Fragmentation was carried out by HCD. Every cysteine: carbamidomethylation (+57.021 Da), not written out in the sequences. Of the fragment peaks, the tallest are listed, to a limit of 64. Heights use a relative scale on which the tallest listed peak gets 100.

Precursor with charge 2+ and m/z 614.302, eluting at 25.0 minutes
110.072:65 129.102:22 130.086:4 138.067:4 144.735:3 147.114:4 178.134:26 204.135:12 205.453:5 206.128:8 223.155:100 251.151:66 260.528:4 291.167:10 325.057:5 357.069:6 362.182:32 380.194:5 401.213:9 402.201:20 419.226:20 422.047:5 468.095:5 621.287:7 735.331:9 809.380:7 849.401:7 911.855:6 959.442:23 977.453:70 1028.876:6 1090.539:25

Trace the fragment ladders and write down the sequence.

The precursor ion (m/z 614.302, charge 2+) has a neutral mass of 1226.589 Da.

We read the y series from the C-terminus, starting from water plus a proton (19.018):
y1 147.114: +128.096 = K
y2 204.135: +57.021 = G
y3 291.167: +87.032 = S
y4 419.226: +128.059 = Q
y6 621.287: +202.061 = a gap that fits A + M, or D + S (order open)
y7 735.331: +114.044 = N
y9 977.453: +242.122 = a gap that fits E + L/I, or K + N (order open)
y10 1090.539: +113.086 = L/I
The whole peptide (MH+) lies 137.06 above the last y ion, matching H

b ions: N-terminus first, starting mass one proton (1.007):
b2 251.151: +250.144 = a gap that fits H + L/I (order open)
b3 380.194: +129.043 = E
b 809.380: +429.186 = an unassigned stretch

Given the precursor mass, the b ion at 380.194 and the y ion at 735.331 break bonds that are 113.08 apart: L/I

What the steps support is HLELN[202.061]QSGK; they leave the rest open. Leu and Ile weigh the same, so both are written L.

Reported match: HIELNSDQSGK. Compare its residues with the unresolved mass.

SD weighs 202.059, for the gap of 202.061.
Calculated mass 1226.589 Da; observed 1226.589 Da.

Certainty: 0.99
Matched peaks: 110.072 = imm(H); 129.102 = y1-H2O; 130.086 = y1-NH3; 147.114 = y1; 204.135 = y2; 223.155 = a2; 251.151 = b2; 291.167 = y3; 362.182 = b3-H2O; 380.194 = b3; 401.213 = y4-H2O; 402.201 = y4-NH3; 419.226 = y4; 621.287 = y6; 735.331 = y7; 809.380 = b7; 959.442 = y9-H2O; 977.453 = y9; 1090.539 = y10